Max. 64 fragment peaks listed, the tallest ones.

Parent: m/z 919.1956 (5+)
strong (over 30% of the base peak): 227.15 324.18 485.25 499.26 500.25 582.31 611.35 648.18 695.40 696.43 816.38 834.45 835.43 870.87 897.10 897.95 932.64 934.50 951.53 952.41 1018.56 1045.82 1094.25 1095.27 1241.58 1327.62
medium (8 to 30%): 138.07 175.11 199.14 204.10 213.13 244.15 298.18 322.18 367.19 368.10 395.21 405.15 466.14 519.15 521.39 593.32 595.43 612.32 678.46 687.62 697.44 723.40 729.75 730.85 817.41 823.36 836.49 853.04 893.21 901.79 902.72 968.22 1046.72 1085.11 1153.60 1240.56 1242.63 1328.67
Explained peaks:
175.11,y1
213.13,b2-H2O
322.18,y2
485.25,y3
593.32,b5-H2O
611.35,b5
695.40,y5
696.43,y5 isotope
823.36,y6
853.04,b16-H3PO4 2+
897.10,y16 2+ or y25 3+
901.79,b16 2+ or b26-H3PO4 3+
932.64,y17 2+
934.50,y7-NH3 or b26 3+
951.53,y7
952.41,y7 isotope
968.22,b18-H3PO4 2+
1018.56,b19-H3PO4 2+
1094.25,y20 2+
1153.60,y9
1240.56,y10
1327.62,y11
1328.67,y11 isotope
Suggested sequence: ETHSRPGSPQEGQS(ph)EDTETASNPPEAPGSSHSSSDQQPIYFR
Conf.: 65%
Other candidates: ETHSRPGS(ph)PQEGQSEDTETASNPPEAPGSSHSSSDQQPIYFR (25%)
From protein: Autophagy-related protein 2 homolog A (Atg2a, Q6P4T0)
Location: 1600-1641

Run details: organism=Mus musculus. Spectra from Orbitrap Fusion Lumos. Fragments were measured at unit resolution, so match them within 0.5 m/z.